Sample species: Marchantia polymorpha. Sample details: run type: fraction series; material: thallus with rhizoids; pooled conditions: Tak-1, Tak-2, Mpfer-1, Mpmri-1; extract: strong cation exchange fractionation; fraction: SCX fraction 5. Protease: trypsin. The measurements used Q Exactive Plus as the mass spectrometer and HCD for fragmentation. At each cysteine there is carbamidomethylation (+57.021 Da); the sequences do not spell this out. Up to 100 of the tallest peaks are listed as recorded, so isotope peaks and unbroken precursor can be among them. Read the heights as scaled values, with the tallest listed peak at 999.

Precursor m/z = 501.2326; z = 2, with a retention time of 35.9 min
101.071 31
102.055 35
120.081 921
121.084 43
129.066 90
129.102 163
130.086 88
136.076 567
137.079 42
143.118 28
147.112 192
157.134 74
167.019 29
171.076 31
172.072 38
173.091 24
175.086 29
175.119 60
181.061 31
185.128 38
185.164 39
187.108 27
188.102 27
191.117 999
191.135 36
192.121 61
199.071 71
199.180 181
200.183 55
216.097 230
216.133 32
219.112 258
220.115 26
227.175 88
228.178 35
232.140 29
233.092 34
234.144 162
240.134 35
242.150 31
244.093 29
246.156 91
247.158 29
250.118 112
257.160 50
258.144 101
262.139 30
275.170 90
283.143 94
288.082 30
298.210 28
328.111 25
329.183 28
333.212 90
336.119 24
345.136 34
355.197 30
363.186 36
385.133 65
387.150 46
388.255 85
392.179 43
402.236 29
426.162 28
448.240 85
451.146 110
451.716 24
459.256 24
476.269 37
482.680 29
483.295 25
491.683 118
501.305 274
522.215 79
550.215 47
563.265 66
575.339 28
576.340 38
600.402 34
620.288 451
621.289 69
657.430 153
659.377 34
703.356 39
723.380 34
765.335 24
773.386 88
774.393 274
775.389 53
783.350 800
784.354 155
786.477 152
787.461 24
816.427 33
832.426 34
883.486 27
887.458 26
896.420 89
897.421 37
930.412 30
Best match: AFYGDDVSK 0.99
Elemental formula: C45H64N10O16
Monoisotopic mass: 1000.4502 Da
Matched intensity: 57%
Backbone bonds with an ion: 8 of 8
From protein: aldehyde dehydrogenase (NAD(+)) (AXG93_4697s1420, A0A176VR80)
Location: 444-452
Protein's organism: Marchantia polymorpha
Order not fixed by the main ion series: none
Matched peaks: 120.081 [Imm-F] | 121.084 [Imm-F isotope] | 129.102 [y1-18] | 130.086 [y1-17] | 136.076 [Imm-Y] | 137.079 [Imm-Y isotope] | 147.112 [y1] | 187.108 [VS internal] | 191.117 [a2] | 192.121 [a2 isotope] | 216.133 [y2-18] | 219.112 [b2] | 220.115 [b2 isotope] | 234.144 [y2] | 288.082 [GDD internal] | 333.212 [y3] | 336.119 [YGD internal] | 387.150 [GDDV internal] | 392.179 [y7(2+)] | 448.240 [y4] | 451.146 [YGDD internal] | 563.265 [y5] | 620.288 [y6] | 621.289 [y6 isotope] | 765.335 [y7-18] | 783.350 [y7] | 784.354 [y7 isotope] | 930.412 [y8]